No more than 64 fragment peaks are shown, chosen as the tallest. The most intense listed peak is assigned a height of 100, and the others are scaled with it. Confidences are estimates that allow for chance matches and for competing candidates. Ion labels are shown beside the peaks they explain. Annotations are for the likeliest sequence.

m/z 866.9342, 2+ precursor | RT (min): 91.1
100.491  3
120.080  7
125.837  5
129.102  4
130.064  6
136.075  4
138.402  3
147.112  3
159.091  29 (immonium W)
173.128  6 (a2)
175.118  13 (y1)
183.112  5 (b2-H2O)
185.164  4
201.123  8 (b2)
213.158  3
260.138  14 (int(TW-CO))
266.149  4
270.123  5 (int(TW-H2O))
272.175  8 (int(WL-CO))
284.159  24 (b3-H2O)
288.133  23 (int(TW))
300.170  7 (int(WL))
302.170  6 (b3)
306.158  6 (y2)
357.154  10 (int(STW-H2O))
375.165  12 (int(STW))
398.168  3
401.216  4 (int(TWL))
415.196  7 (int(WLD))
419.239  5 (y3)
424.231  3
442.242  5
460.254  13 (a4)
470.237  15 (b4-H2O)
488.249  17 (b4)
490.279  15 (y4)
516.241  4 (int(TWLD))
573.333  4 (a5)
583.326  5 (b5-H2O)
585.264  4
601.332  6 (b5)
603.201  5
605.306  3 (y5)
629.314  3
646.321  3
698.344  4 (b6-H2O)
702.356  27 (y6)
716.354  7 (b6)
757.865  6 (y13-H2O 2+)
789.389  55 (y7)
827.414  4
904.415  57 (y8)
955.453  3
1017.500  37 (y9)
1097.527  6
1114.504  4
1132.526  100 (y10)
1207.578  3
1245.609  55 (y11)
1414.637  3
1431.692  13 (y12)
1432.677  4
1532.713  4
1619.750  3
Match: ISTWLDLDSPDALMR
Match confidence: confident, 99%
Molecular formula: C76H121N19O25S
Monoisotopic mass: 1731.8502 Da
Precursor error: +2.1 ppm
Intensity explained: 86%
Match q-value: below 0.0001
Precursor neutral mass: 1731.854 Da
Order taken from the database: I1-S2

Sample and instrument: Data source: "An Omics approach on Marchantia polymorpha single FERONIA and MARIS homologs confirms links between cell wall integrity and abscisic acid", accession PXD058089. The biological material was derived from Marchantia polymorpha. Enzyme: trypsin. Instrument: Q Exactive Plus, HCD.